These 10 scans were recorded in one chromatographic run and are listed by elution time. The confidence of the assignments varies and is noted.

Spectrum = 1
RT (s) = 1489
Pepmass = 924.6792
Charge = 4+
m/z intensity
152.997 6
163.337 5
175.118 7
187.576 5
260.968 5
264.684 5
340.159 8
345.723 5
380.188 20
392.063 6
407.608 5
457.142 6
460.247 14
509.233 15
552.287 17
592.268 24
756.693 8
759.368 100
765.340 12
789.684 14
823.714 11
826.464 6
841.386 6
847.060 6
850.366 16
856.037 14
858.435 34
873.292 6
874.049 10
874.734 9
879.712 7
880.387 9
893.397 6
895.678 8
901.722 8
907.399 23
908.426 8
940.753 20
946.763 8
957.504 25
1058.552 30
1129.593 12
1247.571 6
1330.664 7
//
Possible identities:
* [+304.2071]-SSSQRS[+79.9663]PSPGPNHTSNSSNASNATVVPQNSSAR isolated at M+1 - 50%
* [+304.2071]-S[+79.9663]SSQRSPSPGPNHTSNSSNASNATVVPQNSSAR isolated at M+1 - 15%
* [+304.2071]-SS[+79.9663]SQRSPSPGPNHTSNSSNASNATVVPQNSSAR isolated at M+1 - 10%
* [+304.2071]-SSS[+79.9663]QRSPSPGPNHTSNSSNASNATVVPQNSSAR isolated at M+1 - 5%
* anything else - 20%
Same sequence; the site is what is uncertain.
Taxon: Homo sapiens
Identified fragments under the best match: y_1 = 175.118 | y_7 = 759.368 | y_7++ = 380.188 | y_8 = 858.435 | y_9 = 957.504 | y_10 = 1058.552 | y_11 = 1129.593 | y_13 = 1330.664 | y_25++ = 1247.571 | b_6++ = 509.233 | b_19+++ = 765.340 | b_22+++ = 856.037 | b_23+++ = 879.712 | b_6-H3PO4++ = 460.247 | b_8-H3PO4++ = 552.287 | b_8-H2O++ = 592.268 | internal-PQN = 340.159

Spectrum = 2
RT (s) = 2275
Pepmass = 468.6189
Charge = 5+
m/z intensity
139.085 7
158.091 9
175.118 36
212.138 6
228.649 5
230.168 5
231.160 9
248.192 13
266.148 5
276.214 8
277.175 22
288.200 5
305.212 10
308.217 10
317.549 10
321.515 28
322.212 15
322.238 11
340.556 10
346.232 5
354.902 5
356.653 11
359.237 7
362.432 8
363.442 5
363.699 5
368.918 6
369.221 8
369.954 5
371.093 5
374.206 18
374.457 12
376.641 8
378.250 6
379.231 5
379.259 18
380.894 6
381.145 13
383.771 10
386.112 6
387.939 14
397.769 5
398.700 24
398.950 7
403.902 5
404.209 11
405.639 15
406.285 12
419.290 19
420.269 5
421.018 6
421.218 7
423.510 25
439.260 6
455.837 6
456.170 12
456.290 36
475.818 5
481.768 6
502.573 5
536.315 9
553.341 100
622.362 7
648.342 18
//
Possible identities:
* [+304.2071]-SSSAC[+57.0215]MFSQEM[+15.9949]YGPPALR - 55%
* [+304.2071]-SSSAC[+57.0215]M[+15.9949]FSQEMYGPPALR - 25%
* anything else - 20%
Same sequence; the site is what is uncertain.
Identified fragments under the best match: y_1 = 175.118 | y_2 = 288.200 | y_3 = 359.237 | y_4 = 456.290 | y_4++ = 228.649 | y_5 = 553.341 | y_5++ = 277.175 | y_1-NH3 = 158.091 | y_4-NH3 = 439.260 | y_5-NH3 = 536.315 | internal-PPA = 266.148 | internal-PPAL = 379.231 | whole tag = 305.212

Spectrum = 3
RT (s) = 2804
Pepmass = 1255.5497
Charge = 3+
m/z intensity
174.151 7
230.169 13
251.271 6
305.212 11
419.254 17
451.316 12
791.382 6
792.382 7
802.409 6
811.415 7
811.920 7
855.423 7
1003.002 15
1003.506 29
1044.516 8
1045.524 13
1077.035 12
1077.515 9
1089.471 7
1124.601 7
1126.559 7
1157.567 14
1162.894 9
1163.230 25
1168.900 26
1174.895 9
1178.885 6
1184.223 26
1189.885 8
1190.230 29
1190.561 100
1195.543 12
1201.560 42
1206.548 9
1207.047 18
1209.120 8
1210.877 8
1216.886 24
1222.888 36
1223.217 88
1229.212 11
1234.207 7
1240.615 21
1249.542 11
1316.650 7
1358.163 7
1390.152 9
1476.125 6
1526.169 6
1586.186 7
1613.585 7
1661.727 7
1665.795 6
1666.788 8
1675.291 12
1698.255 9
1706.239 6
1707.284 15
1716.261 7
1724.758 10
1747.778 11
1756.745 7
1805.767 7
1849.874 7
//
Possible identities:
* [+304.2071]-NTSS[+79.9663]DNS[+79.9663]DVEVM[+15.9949]PAQSPREDEESSIQK[+304.2071] isolated at M+1 - 25%
* [+304.2071]-NTS[+79.9663]SDNS[+79.9663]DVEVM[+15.9949]PAQSPREDEESSIQK[+304.2071] isolated at M+1 - 20%
* [+304.2071]-NT[+79.9663]SSDNS[+79.9663]DVEVM[+15.9949]PAQSPREDEESSIQK[+304.2071] isolated at M+1 - 10%
* [+304.2071]-NTSS[+79.9663]DNSDVEVM[+15.9949]PAQS[+79.9663]PREDEESSIQK[+304.2071] isolated at M+1 - 5%
* anything else - 40%
Same sequence; the site is what is uncertain.
Identified fragments under the best match: y_1 = 451.316 | y_7 = 1124.601 | y_11++ = 811.415 | y_15++ = 1003.002 | b_1 = 419.254 | y_11-H2O++ = 802.409 | b_5-H3PO4 = 791.382 | p-NH3+++ = 1249.542 | whole tag = 305.212 | b_5-H3PO4 isotope = 792.382 | y_11++ isotope = 811.920 | y_15++ isotope = 1003.506

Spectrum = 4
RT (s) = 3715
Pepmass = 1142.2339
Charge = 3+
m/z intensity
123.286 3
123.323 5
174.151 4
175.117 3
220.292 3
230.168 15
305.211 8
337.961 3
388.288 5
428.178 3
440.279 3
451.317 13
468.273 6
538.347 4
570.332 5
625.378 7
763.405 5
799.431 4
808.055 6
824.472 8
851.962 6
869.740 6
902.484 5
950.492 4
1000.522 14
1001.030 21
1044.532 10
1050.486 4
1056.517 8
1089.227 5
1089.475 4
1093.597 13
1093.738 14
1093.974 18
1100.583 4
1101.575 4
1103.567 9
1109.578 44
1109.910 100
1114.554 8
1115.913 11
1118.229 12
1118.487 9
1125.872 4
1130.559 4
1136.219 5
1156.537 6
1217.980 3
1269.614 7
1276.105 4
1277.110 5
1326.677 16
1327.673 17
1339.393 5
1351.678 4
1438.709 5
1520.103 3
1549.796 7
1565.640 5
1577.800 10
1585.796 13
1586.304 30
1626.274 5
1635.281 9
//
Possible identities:
* [+304.2071]-YESQNTELK[+304.2071]TQS[+79.9663]PEFEAQSSK[+304.2071] isolated at M+1 - 85%
* [+304.2071]-YESQNTELK[+304.2071]T[+79.9663]QSPEFEAQSSK[+304.2071] isolated at M+1 - 5%
Same sequence; the site is what is uncertain.
Mods: a TMTpro tag on the N-terminus, a TMTpro tag on K9, phosphorylation on S12 and a TMTpro tag on K21
Theoretical neutral mass: 3422.7064 Da
Share of listed intensity explained: 23%
Taxon: Homo sapiens
Identified fragments under the best match: y_1 = 451.317 | y_2 = 538.347 | y_3 = 625.378 | y_5 = 824.472 | y_7 = 1100.583 | y_9 = 1326.677 | b_1 = 468.273 | b_7 = 1156.537 | b_8 = 1269.614 | b_12-H3PO4++ = 1000.522 | a_1 = 440.279 | p-NH3+++ = 1136.219 | whole tag = 305.211 | b_12-H3PO4++ isotope = 1001.030 | y_9 isotope = 1327.673

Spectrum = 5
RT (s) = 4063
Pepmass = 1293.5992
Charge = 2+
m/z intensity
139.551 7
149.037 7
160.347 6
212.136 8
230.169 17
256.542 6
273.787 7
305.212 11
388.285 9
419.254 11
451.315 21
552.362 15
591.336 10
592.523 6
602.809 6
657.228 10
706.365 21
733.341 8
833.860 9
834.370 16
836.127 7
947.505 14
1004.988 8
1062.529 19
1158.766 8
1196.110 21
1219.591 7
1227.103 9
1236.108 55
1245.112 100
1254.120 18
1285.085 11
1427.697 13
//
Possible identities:
* [+304.2071]-NATDLQN[+0.9840]SSMS[+79.9663]EEELTK[+304.2071] - 85%
* anything else - 15%
Mods: a TMTpro tag on the N-terminus, deamidation on N7, phosphorylation on S11 and a TMTpro tag on K17
Theoretical neutral mass: 2585.2065 Da
Share of listed intensity explained: 26%
Taxon: Homo sapiens
Identified fragments: y_1 = 451.315 | y_2 = 552.362 | b_1 = 419.254 | b_3 = 591.336 | b_4 = 706.365 | b_6 = 947.505 | b_7 = 1062.529 | p-NH3++ = 1285.085 | whole tag = 305.212

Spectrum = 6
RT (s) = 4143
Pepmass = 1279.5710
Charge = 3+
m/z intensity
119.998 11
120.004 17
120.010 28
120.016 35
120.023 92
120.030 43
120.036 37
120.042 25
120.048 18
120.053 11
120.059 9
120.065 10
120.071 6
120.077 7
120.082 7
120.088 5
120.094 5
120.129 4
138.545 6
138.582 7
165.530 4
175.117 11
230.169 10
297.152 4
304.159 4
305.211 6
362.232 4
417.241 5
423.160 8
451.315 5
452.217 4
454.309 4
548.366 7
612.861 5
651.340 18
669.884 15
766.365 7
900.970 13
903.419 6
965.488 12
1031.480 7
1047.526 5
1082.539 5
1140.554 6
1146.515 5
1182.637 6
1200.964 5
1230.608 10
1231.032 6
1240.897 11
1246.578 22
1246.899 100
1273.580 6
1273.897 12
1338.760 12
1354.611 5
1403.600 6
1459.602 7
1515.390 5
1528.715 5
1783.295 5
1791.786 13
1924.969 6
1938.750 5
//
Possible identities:
* [+304.2071]-GLK[+304.2071]EGMNPSYDEYADS[+79.9663]DEDQHDAYLER isolated at M+1 - 98%
Mods: a TMTpro tag on the N-terminus, a TMTpro tag on K3 and phosphorylation on S16
Theoretical neutral mass: 3834.6853 Da
Share of listed intensity explained: 21%
Identified fragments: y_1 = 175.117 | y_2 = 304.159 | y_3 = 417.241 | y_5 = 651.340 | y_6 = 766.365 | y_7 = 903.419 | y_7++ = 452.217 | y_8 = 1031.480 | y_9 = 1146.515 | b_1 = 362.232 | b_3++ = 454.309 | b_6++ = 612.861 | b_7 = 1338.760 | b_7++ = 669.884 | b_11++ = 900.970 | b_12++ = 965.488 | b_14++ = 1082.539 | y_12-H3PO4 = 1459.602 | p-H3PO4+++ = 1246.578 | whole tag = 305.211

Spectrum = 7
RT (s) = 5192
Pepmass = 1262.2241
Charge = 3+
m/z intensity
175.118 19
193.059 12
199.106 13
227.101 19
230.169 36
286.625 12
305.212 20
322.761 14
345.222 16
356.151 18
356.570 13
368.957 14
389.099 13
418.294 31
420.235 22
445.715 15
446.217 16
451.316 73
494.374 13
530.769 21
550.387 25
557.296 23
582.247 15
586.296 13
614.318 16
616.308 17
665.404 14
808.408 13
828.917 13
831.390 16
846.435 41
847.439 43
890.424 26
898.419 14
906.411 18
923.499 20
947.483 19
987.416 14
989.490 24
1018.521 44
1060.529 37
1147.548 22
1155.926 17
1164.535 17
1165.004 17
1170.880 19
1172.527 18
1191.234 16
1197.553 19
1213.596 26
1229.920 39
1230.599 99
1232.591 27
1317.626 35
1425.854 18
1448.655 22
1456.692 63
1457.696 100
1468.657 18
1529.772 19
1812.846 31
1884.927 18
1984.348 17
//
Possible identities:
* [+304.2071]-DHGFEVASTS[+79.9663]PEDESPGSNPEPDATPFQEGLR isolated at M+1 - 60%
* [+304.2071]-DHGFEVASTSPEDES[+79.9663]PGSNPEPDATPFQEGLR isolated at M+1 - 20%
* [+304.2071]-DHGFEVAST[+79.9663]SPEDESPGSNPEPDATPFQEGLR isolated at M+1 - 5%
* anything else - 15%
Same sequence; the site is what is uncertain.
Taxon: Homo sapiens
Identified fragments under the best match: y_1 = 175.118 | y_3 = 345.222 | y_7 = 846.435 | y_8 = 947.483 | y_9 = 1018.521 | y_11 = 1230.599 | y_13 = 1456.692 | b_1 = 420.235 | b_2 = 557.296 | b_3 = 614.318 | b_5 = 890.424 | b_5++ = 445.715 | b_6 = 989.490 | b_7 = 1060.529 | b_7++ = 530.769 | b_8 = 1147.548 | b_10-H3PO4 = 1317.626 | internal-PGSN = 356.151 | internal-PGSNPE = 582.247 | whole tag = 305.212 | b_5++ isotope = 446.217 | y_7 isotope = 847.439 | y_13 isotope = 1457.696

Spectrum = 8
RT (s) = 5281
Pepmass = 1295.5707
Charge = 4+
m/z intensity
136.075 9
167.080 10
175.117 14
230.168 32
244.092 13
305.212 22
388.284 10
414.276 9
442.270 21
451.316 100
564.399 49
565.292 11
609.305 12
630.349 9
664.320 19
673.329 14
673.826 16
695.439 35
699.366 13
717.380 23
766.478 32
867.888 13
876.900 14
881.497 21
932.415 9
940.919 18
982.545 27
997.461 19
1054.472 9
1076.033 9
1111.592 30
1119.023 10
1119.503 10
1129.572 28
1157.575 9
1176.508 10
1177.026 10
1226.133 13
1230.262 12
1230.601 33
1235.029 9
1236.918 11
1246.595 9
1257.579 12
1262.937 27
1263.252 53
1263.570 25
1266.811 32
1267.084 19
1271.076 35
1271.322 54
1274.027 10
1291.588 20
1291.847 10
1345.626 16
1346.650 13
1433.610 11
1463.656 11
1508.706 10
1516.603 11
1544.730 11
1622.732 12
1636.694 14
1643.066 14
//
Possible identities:
* [+304.2071]-HSTSPSLDSEYNEELNEDDS[+79.9663]QSDEK[+304.2071]DQDAIETDAMIK[+304.2071] isolated at M+1 - 35%
* [+304.2071]-HSTSPSLDSEYNEELNEDDSQS[+79.9663]DEK[+304.2071]DQDAIETDAMIK[+304.2071] isolated at M+1 - 30%
* [+304.2071]-HSTSPSLDSEYNEELN[+0.9840]EDDS[+79.9663]QSDEK[+304.2071]DQDAIETDAMIK[+304.2071] - 15%
* [+304.2071]-HSTSPSLDSEYNEELNEDDS[+79.9663]QSDEK[+304.2071]DQ[+0.9840]DAIETDAMIK[+304.2071] - 15%
Taxon: Homo sapiens
Identified fragments under the best match: y_1 = 451.316 | y_2 = 564.399 | y_3 = 695.439 | y_4 = 766.478 | y_5 = 881.497 | y_6 = 982.545 | y_7 = 1111.592 | b_1 = 442.270 | b_3 = 630.349 | b_4 = 717.380 | b_8 = 1129.572 | b_8++ = 565.292 | b_10 = 1345.626 | b_10++ = 673.329 | b_11 = 1508.706 | b_12 = 1622.732 | b_14++ = 940.919 | b_15++ = 997.461 | b_16++ = 1054.472 | b_18++ = 1176.508 | b_4-H2O = 699.366 | b_10-H2O++ = 664.320 | b_13-NH3++ = 867.888 | b_14-NH3++ = 932.415 | b_23-H3PO4++ = 1433.610 | a_1 = 414.276 | internal-NE = 244.092 | Y immonium = 136.075 | whole tag = 305.212 | b_10++ isotope = 673.826

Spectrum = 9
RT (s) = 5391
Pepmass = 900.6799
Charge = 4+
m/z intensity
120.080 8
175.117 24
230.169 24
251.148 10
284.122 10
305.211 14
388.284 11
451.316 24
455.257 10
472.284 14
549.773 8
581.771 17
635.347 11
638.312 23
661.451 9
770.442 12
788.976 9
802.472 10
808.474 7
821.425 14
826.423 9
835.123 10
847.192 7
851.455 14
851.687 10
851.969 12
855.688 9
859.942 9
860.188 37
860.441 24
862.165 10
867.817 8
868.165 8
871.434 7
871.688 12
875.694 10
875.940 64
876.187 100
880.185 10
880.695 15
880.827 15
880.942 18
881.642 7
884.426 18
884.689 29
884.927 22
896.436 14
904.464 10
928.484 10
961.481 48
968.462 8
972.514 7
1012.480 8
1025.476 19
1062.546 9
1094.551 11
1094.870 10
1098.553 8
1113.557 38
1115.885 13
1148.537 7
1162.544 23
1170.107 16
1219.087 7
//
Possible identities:
* [+304.2071]-S[+79.9663]GSTESLNPRPQTTISPADLHGM[+15.9949]WYPTVR isolated at M+1 - 35%
* [+304.2071]-SGS[+79.9663]TESLNPRPQTTISPADLHGM[+15.9949]WYPTVR isolated at M+1 - 30%
* [+304.2071]-SGST[+79.9663]ESLNPRPQTTISPADLHGM[+15.9949]WYPTVR isolated at M+1 - 15%
* [+304.2071]-SGSTES[+79.9663]LNPRPQTTISPADLHGM[+15.9949]WYPTVR isolated at M+1 - 10%
Same sequence; the site is what is uncertain.
Taxon: Homo sapiens
Identified fragments under the best match: y_1 = 175.117 | y_4 = 472.284 | y_5 = 635.347 | y_6 = 821.425 | y_7 = 968.462 | y_8 = 1025.476 | y_9 = 1162.544 | y_9++ = 581.771 | y_10++ = 638.312 | y_25+++ = 961.481 | b_20++ = 1219.087 | y_4-NH3 = 455.257 | y_7-CH4SO = 904.464 | y_9-CH4SO++ = 549.773 | b_8-H3PO4 = 1062.546 | b_15-H3PO4++ = 928.484 | b_16-NH3++ = 1012.480 | b_19-H3PO4++ = 1113.557 | b_20-H3PO4++ = 1170.107 | p-H3PO4++++ = 875.940 | p-CH4SO++++ = 884.426 | internal-PAD = 284.122 | whole tag = 305.211 | p-H3PO4++++ isotope = 876.187

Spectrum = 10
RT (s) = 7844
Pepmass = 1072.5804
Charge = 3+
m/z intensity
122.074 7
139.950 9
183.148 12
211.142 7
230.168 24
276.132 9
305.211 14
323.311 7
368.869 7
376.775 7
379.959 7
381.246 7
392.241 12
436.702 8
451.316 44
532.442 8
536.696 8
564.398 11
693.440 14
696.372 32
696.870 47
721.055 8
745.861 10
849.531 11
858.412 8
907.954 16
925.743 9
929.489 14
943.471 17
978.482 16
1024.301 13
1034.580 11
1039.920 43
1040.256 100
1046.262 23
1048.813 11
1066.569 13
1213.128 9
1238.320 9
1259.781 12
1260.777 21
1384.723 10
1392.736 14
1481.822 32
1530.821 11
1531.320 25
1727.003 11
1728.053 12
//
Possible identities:
* [+304.2071]-SLS[+79.9663]LASTSRDSPGAVAAPLISGVEIK[+304.2071] isolated at M+1 - 65%
* [+304.2071]-SLSLAS[+79.9663]TSRDSPGAVAAPLISGVEIK[+304.2071] isolated at M+1 - 15%
* anything else - 20%
Same sequence; the site is what is uncertain.
Identified fragments under the best match: y_1 = 451.316 | y_2 = 564.398 | y_3 = 693.440 | y_5 = 849.531 | y_9 = 1259.781 | b_1 = 392.241 | b_6 = 943.471 | b_17++ = 978.482 | b_11-H3PO4++ = 696.372 | b_17-H3PO4++ = 929.489 | p-NH3+++ = 1066.569 | whole tag = 305.211 | b_11-H3PO4++ isotope = 696.870 | y_9 isotope = 1260.777

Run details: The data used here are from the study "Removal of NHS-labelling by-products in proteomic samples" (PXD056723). Species listed for the study: Homo sapiens and Bos taurus. Enzyme used for proteolysis: trypsin. Fragmentation by HCD; spectra measured on Orbitrap Ascend.